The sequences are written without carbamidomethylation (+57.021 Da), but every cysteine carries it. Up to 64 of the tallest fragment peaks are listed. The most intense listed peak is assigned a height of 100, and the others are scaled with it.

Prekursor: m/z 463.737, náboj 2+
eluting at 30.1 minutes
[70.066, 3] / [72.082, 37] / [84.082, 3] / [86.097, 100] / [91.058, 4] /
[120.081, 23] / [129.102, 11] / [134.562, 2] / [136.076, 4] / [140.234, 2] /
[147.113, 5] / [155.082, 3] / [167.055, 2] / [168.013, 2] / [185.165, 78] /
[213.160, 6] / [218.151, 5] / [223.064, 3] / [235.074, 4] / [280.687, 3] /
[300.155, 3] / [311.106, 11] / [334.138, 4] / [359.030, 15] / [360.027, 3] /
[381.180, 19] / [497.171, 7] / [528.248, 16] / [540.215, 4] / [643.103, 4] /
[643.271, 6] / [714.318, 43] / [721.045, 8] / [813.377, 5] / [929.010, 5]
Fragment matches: 72.08 V immonium, 84.08 K-NH3 immonium, 86.10 L/I immonium, 129.10 y1-H2O, 136.08 Y immonium, 147.11 y1, 185.17 a2, 213.16 b2, 218.15 y2, 497.17 int. SDYM, 714.32 y6, 813.38 y7
Likeliest peptide: LVSDYMAK (confidence 0.95)
PTMs: none | Theoretical neutral mass: 925.4579 Da | Intensity explained: 67% | Bond coverage: 4 of 7 | Neutral mass: 925.459 Da | Residues the ladder does not order: S3-M6

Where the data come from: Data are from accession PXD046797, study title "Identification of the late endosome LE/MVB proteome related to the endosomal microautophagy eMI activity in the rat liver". Species sampled: Rattus norvegicus. Sample details: material: liver subcellular fraction; extract: co-immunoprecipitation. The protein sample was treated with trypsin for digestion.